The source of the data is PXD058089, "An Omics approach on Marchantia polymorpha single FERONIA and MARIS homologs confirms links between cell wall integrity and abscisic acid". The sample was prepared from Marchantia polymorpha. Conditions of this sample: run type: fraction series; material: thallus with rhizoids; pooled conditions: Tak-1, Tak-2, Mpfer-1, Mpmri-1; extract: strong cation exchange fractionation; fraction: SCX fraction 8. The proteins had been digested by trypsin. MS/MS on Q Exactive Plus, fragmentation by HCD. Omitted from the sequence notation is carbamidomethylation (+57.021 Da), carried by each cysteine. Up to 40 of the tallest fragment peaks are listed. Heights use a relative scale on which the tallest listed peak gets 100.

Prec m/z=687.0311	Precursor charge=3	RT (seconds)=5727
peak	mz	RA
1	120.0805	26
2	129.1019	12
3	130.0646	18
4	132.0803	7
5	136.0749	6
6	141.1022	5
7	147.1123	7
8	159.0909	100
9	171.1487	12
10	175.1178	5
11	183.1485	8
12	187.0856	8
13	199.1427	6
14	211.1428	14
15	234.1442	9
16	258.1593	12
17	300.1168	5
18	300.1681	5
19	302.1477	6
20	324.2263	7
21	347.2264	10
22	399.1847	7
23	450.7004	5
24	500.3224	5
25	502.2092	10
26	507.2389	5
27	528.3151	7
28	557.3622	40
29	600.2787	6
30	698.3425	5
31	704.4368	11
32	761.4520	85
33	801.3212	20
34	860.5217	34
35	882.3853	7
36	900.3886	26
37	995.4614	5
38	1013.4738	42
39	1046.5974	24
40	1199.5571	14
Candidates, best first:
1) DKEEPSDVLWVGFPLLSK (99%)
Modified residues: none; Formula: C96H147N21O29; Mass error: +2.0 ppm; Intensity explained: 87%; Bonds covered: 12 of 17; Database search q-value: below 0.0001; Observed mass: 2058.071 Da; Residues whose order the peaks leave open: D1-E3, P5-D7, P14-L15
Fragment matches: [(120.0805, "immonium F"), (129.1019, "y1-H2O+"), (147.1123, "y1+"), (159.0909, "immonium W"), (183.1485, "internal PL-CO"), (187.0856, "b3++"), (211.1428, "internal PL"), (234.1442, "y2+"), (300.1168, "internal PSD"), (300.1681, "internal LW"), (302.1477, "internal GFP"), (324.2263, "internal PLL"), (347.2264, "y3+"), (399.1847, "internal PSDV"), (450.7004, "b8++"), (502.2092, "b4+"), (507.2389, "b9++"), (557.3622, "y5+"), (600.2787, "b10++"), (698.3425, "internal PSDVLW"), (704.4368, "y6+"), (761.4520, "y7+"), (801.3212, "b7+"), (860.5217, "y8+"), (882.3853, "b8-H2O+"), (900.3886, "b8+"), (995.4614, "b9-H2O+"), (1013.4738, "b9+"), (1046.5974, "y9+"), (1199.5571, "b10+")]